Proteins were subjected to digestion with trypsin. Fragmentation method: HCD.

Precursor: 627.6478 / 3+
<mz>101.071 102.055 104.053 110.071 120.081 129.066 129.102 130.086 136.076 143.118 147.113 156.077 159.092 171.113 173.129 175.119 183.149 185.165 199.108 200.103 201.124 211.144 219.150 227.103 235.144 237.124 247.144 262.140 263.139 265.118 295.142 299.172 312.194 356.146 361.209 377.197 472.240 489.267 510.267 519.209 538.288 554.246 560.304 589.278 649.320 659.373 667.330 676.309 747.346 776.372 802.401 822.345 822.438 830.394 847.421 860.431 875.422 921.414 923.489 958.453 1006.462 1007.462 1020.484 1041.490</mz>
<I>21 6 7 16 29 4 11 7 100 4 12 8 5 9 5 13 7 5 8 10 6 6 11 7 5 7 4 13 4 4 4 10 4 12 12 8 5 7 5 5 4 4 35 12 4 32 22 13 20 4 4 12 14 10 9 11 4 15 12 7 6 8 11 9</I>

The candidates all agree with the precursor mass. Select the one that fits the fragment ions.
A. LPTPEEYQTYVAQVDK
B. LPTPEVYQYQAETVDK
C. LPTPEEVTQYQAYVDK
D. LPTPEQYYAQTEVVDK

Choice A, LPTPEEYQTYVAQVDK.

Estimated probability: 99%
Peaks accounted for: Imm-Y at 136.076 | y5 at 560.304 | y6 at 659.373 | b6 at 667.330 | Imm-Q at 101.071 | y7 at 822.438 | y2 at 262.140 | y1 at 147.113 | y8 at 923.489 | y3 at 361.209 | internal-PEE at 356.146 | y1-18 at 129.102 | internal-VAQ at 299.172 | b7 at 830.394 | internal-AQ at 200.103 | internal-VA at 171.113 | b9-18 at 1041.490 | internal-PT at 199.108 | internal-TY-28 at 237.124 | a2 at 183.149 | y4 at 489.267 | y1-17 at 130.086 | internal-PE at 227.103 | b8 at 958.453 | Imm-E at 102.055 | b2 at 211.144 | internal-YV-28 at 235.144 | y4-17 at 472.240 | internal-PEEY at 519.209 | internal-TY at 265.118 | internal-PTPEE at 554.246 | y15-18^2+ at 875.422 | b3 at 312.194 | b5 at 538.288 | a7 at 802.401 | internal-VA-28 at 143.118 | internal-YV at 263.139 | b6-18 at 649.320 | y13-18^2+ at 776.372
Further peaks fit a co-eluting peptide: KGEMNFDVVIASPDAMR (3+, m/z 627.31): y1 at 175.119 | y3 at 377.197 | y5 at 589.278 | y6 at 676.309 | y7 at 747.346 | b7 at 822.345 | y8 at 860.431 | b8 at 921.414 | b9 at 1020.484